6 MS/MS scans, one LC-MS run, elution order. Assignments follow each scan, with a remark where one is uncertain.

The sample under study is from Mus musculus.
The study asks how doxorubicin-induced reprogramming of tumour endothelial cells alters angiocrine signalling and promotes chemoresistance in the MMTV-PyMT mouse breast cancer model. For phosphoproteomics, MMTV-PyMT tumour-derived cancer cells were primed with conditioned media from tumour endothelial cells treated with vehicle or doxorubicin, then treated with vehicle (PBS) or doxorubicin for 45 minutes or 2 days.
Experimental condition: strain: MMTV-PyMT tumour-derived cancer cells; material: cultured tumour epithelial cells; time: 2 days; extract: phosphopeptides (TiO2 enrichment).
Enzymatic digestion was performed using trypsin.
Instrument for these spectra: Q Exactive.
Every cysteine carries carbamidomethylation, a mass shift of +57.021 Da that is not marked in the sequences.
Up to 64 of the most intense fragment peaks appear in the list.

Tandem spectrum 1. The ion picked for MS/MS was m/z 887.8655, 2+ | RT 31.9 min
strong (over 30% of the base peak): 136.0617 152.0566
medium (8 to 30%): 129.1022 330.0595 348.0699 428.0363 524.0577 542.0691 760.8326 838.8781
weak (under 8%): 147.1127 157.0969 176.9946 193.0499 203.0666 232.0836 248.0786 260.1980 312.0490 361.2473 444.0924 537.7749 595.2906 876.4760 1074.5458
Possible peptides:
  GVSDEDT[Phospho]DEEKETLK (confidence 98%)
Peaks accounted for: 129.10 a2, 147.11 y1, 157.10 b2, 260.20 y2, 361.25 y3, 537.77 y9-H3PO4²⁺, 595.29 y10-H3PO4²⁺, 760.83 y13-H3PO4²⁺, 838.88 prec-H3PO4²⁺, 876.48 y7, 1074.55 y9-H3PO4

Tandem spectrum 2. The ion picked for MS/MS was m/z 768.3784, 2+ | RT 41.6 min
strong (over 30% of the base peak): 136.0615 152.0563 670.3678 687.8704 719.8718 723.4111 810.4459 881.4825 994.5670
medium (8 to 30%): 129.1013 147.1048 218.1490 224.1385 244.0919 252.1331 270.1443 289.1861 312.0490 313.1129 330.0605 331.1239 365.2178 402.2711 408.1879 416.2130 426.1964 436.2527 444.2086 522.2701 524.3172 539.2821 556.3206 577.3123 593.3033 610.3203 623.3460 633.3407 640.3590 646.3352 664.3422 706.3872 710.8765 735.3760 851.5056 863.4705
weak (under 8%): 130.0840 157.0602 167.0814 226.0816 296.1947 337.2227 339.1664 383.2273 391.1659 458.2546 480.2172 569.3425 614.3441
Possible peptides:
  S[Phospho]SSSLLASPSHIAAK (confidence 75%)
  SS[Phospho]SSLLASPSHIAAK (confidence 10%)
  SSS[Phospho]SLLASPSHIAAK (confidence 10%)
  SSSS[Phospho]LLASPSHIAAK (confidence 5%)
The doubt is over which residue is modified.
Peaks accounted for (top candidate): 129.10 y1-H2O, 130.08 y1-NH3, 157.06 b2-H3PO4, 218.15 y2, 244.09 b3-H3PO4, 289.19 y3, 331.12 b4-H3PO4, 402.27 y4, 444.21 b5-H3PO4, 577.31 internal PSHIAA, 646.34 b14-H3PO4²⁺, 706.39 y7-NH3, 723.41 y7, 810.45 y8, 863.47 y9-H2O, 881.48 y9, 994.57 y10

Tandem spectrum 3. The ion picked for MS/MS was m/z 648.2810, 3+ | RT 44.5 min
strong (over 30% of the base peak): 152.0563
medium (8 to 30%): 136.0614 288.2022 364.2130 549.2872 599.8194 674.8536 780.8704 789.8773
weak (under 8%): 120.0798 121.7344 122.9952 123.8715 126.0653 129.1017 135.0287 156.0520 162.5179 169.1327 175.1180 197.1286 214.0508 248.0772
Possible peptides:
  VPS[Phospho]DS[Phospho]SLGTPDGRPELR (confidence 35%)
  VPS[Phospho]DSS[Phospho]LGTPDGRPELR (confidence 35%)
  VPSDS[Phospho]S[Phospho]LGTPDGRPELR (confidence 15%)
The doubt is over which residue is modified.
Peaks accounted for (top candidate): 169.13 a2, 175.12 y1, 197.13 b2, 288.20 y2, 364.21 y6²⁺, 549.29 y10²⁺

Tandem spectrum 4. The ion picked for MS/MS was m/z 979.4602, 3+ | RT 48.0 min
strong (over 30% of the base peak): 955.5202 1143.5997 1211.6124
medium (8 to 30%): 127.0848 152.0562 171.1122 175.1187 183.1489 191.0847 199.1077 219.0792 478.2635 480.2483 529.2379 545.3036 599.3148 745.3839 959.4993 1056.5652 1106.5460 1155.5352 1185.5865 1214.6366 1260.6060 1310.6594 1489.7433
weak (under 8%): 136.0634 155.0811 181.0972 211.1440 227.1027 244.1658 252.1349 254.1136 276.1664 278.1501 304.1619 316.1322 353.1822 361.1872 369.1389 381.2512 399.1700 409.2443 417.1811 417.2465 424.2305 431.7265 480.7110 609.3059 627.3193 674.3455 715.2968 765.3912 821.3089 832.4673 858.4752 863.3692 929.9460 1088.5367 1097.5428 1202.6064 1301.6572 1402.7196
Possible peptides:
  M[Oxidation]APTPIPTRS[Phospho]PSDSSTASTPIAEQIER (confidence 70%)
  M[Oxidation]APTPIPTRSPS[Phospho]DSSTASTPIAEQIER (confidence 15%)
  M[Oxidation]APTPIPT[Phospho]RSPSDSSTASTPIAEQIER (confidence 10%)
The doubt is over which residue is modified.
Peaks accounted for (top candidate): 155.08 b2-CH4SO, 171.11 internal PT-CO, 175.12 y1, 181.10 internal PT-H2O, 183.15 internal PI-CO, 191.08 a2, 199.11 internal PT, 211.14 internal PI, 219.08 b2, 252.13 b3-CH4SO, 304.16 y2, 316.13 b3, 353.18 b4-CH4SO, 399.17 b4-H2O, 409.24 internal PTPI, 417.18 b4, 417.25 y3, 478.26 y8²⁺, 545.30 y4, 599.31 y11-NH3²⁺, 609.31 b6-H2O, 627.32 b6, 674.35 y5, 745.38 y6, 858.48 y7, 955.52 y8, 1056.57 y9, 1106.55 y21-H3PO4²⁺, 1143.60 y10, 1155.54 y21²⁺, 1211.61 y23-H3PO4²⁺, 1214.64 y11, 1260.61 y23²⁺, 1310.66 y25-H3PO4²⁺, 1402.72 y13, 1489.74 y14

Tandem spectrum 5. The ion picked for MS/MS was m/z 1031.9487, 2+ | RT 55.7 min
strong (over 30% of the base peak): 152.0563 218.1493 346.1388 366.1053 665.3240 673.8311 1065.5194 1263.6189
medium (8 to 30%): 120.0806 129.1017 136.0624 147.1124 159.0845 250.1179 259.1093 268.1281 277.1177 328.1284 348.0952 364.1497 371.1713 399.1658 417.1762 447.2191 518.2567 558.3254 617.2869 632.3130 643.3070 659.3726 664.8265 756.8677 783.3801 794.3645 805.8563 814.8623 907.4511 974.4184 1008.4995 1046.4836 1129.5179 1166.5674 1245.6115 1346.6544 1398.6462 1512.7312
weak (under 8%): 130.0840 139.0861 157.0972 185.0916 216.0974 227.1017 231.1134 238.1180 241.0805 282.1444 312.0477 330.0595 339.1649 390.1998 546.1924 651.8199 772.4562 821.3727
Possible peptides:
  EFSAPST[Phospho]PTGTLEFAGGDAK (confidence 95%)
  EFSAPS[Phospho]TPTGTLEFAGGDAK (confidence 5%)
The doubt is over which residue is modified.
Peaks accounted for (top candidate): 120.08 immonium F, 129.10 y1-H2O, 130.08 y1-NH3, 147.11 y1, 157.10 internal PS-CO, 185.09 internal PS, 218.15 y2, 259.11 b2-H2O, 277.12 b2, 346.14 b3-H2O, 348.10 internal PST[Phospho]-H2O, 364.15 b3, 366.11 internal PST[Phospho], 390.20 y4, 417.18 b4-H2O, 447.22 y5, 518.26 y6, 632.31 y13²⁺, 665.32 y7, 673.83 y14-H3PO4²⁺, 794.36 y8, 805.86 y16-H2O²⁺, 814.86 y16²⁺, 907.45 y9, 1008.50 y10, 1065.52 y11, 1166.57 y12, 1245.61 y13-H2O, 1263.62 y13, 1346.65 y14-H3PO4

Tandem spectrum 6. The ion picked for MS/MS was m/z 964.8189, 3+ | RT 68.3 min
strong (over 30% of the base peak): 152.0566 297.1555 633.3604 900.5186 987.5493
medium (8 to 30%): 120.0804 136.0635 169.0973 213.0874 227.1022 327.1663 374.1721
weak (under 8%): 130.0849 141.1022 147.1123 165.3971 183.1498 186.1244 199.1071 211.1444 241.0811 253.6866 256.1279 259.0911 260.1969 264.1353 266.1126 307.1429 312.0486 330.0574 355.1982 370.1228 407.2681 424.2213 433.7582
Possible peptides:
  VSAS[Phospho]PPPVTASTPAQFTSVSPAVPEFLK (confidence 25%)
  VSASPPPVTASTPAQFTS[Phospho]VSPAVPEFLK (confidence 15%)
  VS[Phospho]ASPPPVTASTPAQFTSVSPAVPEFLK (confidence 15%)
  VSASPPPVTASTPAQFT[Phospho]SVSPAVPEFLK (confidence 10%)
The doubt is over which residue is modified.
Peaks accounted for (top candidate): 120.08 immonium F, 130.08 y1-NH3, 147.11 y1, 169.10 b2-H2O, 199.11 internal TP, 227.10 internal PE, 256.13 internal SPA, 260.20 y2, 297.16 internal PAQ, 327.17 b4-H3PO4, 355.20 internal VSPA, 374.17 internal PEF, 407.27 y3, 424.22 b5-H3PO4, 633.36 y5, 900.52 y8, 987.55 y9